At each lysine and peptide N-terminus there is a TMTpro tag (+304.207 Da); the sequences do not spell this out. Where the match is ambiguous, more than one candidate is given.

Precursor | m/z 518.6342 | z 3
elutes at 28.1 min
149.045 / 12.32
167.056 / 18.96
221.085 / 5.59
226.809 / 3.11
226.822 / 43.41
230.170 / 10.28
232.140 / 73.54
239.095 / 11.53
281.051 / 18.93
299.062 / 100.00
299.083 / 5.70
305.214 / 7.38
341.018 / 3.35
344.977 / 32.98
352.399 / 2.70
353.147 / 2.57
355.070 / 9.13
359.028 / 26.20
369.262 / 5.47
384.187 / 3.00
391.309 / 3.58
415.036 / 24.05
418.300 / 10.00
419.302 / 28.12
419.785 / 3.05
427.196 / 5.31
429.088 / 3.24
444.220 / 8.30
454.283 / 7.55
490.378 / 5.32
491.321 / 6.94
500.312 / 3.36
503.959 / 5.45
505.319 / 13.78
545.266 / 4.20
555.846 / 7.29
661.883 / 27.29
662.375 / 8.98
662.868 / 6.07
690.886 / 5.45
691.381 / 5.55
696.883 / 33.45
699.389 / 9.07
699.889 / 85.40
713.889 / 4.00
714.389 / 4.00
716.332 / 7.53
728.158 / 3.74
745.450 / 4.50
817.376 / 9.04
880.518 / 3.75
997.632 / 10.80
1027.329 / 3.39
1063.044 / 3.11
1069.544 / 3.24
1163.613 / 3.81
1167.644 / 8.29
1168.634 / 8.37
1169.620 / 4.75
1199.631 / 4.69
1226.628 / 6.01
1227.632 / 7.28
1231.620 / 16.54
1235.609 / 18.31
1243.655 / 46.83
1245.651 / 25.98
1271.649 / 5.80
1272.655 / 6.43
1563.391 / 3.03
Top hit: KTGNTPDGR
Confidence in the match: 99%
Calculated monoisotopic mass: 1552.8818 Da; Precursor mass error: -0.7 ppm; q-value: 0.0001; Neutral mass: 1552.881 Da; Order not fixed by the main ion series: G3-N4, P6-D7, G8-R9
Interpreted peaks: {"y(2)": 232.14, "cleaved tag": 305.21, "b(1)++": 369.26, "b(2)++": 419.79, "y(4)-NH3": 427.20, "y(4)": 444.22, "b(4)++": 505.32, "y(5)": 545.27, "b(5)++": 555.85, "b(7)++": 661.88, "y(7)": 716.33, "y(8)": 817.38}

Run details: Digest: trypsin. Instrument: Orbitrap Fusion Lumos.